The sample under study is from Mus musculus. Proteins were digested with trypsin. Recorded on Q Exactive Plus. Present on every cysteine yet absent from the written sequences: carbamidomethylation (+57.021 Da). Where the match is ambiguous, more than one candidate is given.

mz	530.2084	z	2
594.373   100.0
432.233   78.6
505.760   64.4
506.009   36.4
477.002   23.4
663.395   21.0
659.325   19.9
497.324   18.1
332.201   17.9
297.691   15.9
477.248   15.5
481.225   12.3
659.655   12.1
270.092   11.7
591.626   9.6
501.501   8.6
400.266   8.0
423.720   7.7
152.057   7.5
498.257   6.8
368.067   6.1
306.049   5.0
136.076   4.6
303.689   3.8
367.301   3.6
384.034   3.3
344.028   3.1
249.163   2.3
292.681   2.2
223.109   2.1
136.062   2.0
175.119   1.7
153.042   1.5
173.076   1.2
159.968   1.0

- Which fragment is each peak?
  175.119 (y1 +R), 400.266 (y3 +PK), 497.324 (y4 +P), 249.163 (y4++), 594.373 (y5 +P), 297.691 (y5++), 663.395 (y6-H3PO4), 332.201 (y6-H3PO4++), 368.067 (b3-H3PO4), 481.225 (p-H3PO4++)

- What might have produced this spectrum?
  S[+79.9663]MS[+79.9663]PPPKR
Confidence: secure
Runners-up: none in contention

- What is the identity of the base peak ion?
  The signal at m/z 594.373 is annotated y5: the last 5 residues (PPPKR), charge 1+.